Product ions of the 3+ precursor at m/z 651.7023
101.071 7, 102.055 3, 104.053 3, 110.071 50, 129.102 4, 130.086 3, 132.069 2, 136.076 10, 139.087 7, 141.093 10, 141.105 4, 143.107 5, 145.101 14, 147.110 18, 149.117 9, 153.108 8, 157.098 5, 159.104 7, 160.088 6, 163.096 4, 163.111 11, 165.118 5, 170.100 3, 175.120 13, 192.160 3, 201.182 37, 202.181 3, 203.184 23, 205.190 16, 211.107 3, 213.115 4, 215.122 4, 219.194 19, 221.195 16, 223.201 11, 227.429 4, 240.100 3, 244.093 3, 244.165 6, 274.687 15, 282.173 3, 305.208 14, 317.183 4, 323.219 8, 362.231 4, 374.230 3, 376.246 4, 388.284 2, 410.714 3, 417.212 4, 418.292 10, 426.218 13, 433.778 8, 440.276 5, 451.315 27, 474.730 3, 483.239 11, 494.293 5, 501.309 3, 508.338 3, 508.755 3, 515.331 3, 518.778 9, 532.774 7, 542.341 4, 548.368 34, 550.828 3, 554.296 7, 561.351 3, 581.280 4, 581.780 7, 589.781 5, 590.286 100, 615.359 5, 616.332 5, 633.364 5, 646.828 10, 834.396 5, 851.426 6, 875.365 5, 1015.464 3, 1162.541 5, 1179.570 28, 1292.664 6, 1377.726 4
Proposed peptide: (itraq8)-GRDW(diox)NVDLIPK(itraq8)
Confidence: 90%
Also possible: n/a
Monoisotopic mass: 1952.0941 Da
Share of listed intensity explained: 39%
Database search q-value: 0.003
Neutral mass: 1952.085 Da
Order not shown by the fragments: R2-D3
Peak identities:
451.32 y1 +K(itraq8)
548.37 y2 +P
274.69 y2^2
362.23 b1 +(itraq8)-G
633.36 b3 +RD
317.18 b3^2
851.43 b4 +W(diox)
426.22 b4^2
483.24 b5^2 +N
532.77 b6^2 +V
1179.57 b7 +D
590.29 b7^2
1292.66 b8 +L
646.83 b8^2
501.31 b2-17
615.36 b3-18
616.33 b3-17
834.40 b4-17
417.21 b4-18^2
474.73 b5-17^2
1162.54 b7-17
581.28 b7-18^2
581.78 b7-17^2

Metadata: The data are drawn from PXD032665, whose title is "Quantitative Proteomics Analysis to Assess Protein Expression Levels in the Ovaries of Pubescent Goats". The sample was taken from Capra hircus. The sample: strain: Anhui white goat; material: ovary; itraq mix: prepubertal and pubertal ovaries. Protease: trypsin. Instrument | Q Exactive HF.